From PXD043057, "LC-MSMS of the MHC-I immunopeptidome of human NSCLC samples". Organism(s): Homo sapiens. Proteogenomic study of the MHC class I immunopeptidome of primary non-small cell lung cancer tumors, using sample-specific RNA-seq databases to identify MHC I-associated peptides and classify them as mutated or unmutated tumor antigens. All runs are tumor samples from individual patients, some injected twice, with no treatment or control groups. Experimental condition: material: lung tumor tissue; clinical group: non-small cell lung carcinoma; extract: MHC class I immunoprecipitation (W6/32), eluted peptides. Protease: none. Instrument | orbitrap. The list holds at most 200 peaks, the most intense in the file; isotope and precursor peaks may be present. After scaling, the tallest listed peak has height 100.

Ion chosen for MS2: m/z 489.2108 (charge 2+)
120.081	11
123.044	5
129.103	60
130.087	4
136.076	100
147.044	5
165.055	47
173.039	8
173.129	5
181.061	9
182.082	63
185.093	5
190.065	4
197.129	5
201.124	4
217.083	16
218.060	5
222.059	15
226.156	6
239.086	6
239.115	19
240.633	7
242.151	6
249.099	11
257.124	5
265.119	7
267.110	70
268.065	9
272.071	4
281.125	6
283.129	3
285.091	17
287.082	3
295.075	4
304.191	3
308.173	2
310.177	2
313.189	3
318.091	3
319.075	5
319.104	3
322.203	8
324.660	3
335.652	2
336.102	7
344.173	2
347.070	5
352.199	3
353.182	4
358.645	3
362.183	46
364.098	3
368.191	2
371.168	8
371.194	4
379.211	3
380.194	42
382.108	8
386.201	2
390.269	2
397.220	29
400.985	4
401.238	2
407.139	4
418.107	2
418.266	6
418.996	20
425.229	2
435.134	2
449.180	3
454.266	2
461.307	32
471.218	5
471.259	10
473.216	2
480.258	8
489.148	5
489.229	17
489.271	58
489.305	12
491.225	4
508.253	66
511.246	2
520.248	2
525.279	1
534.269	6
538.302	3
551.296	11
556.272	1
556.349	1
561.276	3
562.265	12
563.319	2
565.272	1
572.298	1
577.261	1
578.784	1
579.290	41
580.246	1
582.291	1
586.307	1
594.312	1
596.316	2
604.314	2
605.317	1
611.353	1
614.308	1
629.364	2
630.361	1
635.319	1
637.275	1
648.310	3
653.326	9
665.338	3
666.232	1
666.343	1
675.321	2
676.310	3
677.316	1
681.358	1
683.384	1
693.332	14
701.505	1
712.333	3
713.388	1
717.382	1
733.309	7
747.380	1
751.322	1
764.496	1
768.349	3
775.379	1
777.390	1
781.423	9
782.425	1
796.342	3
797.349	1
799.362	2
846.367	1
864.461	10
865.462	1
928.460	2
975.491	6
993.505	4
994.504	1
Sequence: HELQANCY
Match confidence: firm, 99%
Modified residues: none
Formula: C41H60N12O14S
Intensity explained: 47%
Bonds covered: 6 of 7
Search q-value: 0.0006
Organism: Homo sapiens
Fragment ions:
| m/z | ion |
|---|---|
| 136.076 | Y immonium |
| 182.082 | y1 |
| 190.065 | internal NC-CO |
| 218.060 | internal NC |
| 239.115 | a2 |
| 242.151 | internal LQ |
| 249.099 | b2-H2O |
| 267.110 | b2 |
| 285.091 | y2 |
| 313.189 | internal LQA |
| 352.199 | a3 |
| 353.182 | internal ELQ-H2O |
| 362.183 | b3-H2O |
| 371.194 | internal ELQ |
| 380.194 | b3 |
| 382.108 | y3-NH3 |
| 480.258 | a4 |
| 491.225 | b4-NH3 |
| 508.253 | b4 |
| 551.296 | a5 |
| 561.276 | b5-H2O |
| 562.265 | b5-NH3 |
| 579.290 | b5 |
| 665.338 | a6 |
| 666.343 | a6 13C |
| 675.321 | b6-H2O |
| 676.310 | b6-NH3 |
| 677.316 | b6-NH3 13C |
| 693.332 | b6 |
| 768.349 | a7 |
| 796.342 | b7 |
| 797.349 | b7 13C |